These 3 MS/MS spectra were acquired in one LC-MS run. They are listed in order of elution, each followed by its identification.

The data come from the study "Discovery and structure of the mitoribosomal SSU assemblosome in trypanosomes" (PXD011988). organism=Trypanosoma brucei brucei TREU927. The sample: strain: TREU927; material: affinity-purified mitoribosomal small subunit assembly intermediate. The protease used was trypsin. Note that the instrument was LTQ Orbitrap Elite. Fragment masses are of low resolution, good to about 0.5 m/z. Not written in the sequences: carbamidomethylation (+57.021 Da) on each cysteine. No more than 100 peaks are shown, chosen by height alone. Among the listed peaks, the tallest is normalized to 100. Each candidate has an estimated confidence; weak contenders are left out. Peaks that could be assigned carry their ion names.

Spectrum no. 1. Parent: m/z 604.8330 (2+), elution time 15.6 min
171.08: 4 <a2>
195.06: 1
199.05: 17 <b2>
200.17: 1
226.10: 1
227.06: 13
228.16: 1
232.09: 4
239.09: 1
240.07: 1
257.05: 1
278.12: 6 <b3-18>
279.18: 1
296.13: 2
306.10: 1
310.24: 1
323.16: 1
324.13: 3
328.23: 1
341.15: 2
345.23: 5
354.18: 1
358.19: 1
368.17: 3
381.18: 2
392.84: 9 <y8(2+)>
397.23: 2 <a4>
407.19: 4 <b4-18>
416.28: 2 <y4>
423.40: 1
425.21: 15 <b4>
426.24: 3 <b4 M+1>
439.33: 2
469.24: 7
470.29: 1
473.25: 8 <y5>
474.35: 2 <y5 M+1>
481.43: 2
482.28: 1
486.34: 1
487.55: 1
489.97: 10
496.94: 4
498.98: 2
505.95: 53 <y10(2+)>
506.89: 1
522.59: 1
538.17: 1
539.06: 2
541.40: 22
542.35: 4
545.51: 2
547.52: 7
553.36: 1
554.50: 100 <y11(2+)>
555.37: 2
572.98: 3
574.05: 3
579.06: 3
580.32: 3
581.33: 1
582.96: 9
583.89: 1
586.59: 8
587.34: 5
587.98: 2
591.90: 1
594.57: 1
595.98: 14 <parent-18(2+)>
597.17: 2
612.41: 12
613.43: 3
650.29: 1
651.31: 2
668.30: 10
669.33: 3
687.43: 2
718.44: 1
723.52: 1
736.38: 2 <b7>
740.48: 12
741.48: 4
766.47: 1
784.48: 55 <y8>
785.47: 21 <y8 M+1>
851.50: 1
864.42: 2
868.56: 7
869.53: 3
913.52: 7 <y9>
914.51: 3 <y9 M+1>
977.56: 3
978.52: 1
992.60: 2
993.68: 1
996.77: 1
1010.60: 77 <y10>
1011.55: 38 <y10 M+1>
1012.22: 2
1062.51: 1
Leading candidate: TPPEPTLGPTAK - 90%
PTMs: none; Chemical formula: C54H89N13O18; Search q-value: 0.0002

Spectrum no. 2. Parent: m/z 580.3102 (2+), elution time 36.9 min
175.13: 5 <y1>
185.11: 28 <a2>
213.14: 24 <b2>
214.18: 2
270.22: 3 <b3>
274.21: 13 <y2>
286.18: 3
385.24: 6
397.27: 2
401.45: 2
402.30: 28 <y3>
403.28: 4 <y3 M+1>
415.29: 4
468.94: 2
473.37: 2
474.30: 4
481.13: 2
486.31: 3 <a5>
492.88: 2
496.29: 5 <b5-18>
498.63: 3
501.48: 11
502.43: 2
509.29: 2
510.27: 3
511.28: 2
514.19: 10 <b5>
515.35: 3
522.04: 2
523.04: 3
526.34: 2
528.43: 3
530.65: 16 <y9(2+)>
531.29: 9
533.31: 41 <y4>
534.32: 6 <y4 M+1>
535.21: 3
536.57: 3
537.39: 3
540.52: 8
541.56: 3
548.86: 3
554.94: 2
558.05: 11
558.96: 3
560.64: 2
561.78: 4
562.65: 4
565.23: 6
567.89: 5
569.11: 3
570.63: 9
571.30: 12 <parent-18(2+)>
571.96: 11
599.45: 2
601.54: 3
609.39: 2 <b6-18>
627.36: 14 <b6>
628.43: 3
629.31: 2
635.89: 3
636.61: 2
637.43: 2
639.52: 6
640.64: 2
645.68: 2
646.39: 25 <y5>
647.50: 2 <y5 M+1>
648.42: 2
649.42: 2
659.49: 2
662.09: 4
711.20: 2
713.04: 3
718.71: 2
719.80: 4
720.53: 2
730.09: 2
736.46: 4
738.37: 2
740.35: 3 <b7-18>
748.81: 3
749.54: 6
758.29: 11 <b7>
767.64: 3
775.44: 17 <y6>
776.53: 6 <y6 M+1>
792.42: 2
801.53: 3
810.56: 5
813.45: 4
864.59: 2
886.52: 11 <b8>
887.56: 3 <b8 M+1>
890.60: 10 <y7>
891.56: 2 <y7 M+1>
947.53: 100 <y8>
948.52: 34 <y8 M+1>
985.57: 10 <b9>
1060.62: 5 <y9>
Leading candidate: VLGDELMQVR - 99%
PTMs: none; Chemical formula: C49H86N14O16S; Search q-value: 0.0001

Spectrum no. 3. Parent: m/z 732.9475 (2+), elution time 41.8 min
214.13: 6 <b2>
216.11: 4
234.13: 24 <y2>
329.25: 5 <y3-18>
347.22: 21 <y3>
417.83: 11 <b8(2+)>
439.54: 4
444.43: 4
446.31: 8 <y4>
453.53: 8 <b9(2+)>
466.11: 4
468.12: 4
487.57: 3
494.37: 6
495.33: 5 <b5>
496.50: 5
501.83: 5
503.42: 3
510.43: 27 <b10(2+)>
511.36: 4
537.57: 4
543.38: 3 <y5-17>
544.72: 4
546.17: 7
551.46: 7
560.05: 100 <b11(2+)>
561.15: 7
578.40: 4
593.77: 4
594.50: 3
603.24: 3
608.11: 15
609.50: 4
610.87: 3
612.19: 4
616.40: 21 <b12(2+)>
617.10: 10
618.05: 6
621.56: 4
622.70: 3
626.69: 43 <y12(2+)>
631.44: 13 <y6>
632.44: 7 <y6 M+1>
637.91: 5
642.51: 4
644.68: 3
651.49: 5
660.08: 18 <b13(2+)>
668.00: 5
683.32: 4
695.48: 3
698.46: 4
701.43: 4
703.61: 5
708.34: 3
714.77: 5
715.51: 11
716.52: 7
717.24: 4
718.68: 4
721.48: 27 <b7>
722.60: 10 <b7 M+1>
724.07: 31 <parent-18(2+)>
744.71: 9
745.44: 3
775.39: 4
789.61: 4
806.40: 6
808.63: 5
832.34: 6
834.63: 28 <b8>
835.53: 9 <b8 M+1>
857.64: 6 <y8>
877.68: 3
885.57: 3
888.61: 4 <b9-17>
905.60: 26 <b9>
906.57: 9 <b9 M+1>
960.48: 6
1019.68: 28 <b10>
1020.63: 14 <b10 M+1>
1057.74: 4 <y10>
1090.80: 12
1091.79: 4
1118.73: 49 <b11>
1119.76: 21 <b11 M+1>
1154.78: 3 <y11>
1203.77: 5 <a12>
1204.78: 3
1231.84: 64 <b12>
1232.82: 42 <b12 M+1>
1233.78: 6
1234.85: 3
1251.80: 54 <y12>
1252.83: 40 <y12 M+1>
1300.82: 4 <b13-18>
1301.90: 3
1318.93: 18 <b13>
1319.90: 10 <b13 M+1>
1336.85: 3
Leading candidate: GRPPSLLLANVLSK - 99%
PTMs: none; Chemical formula: C66H117N19O18; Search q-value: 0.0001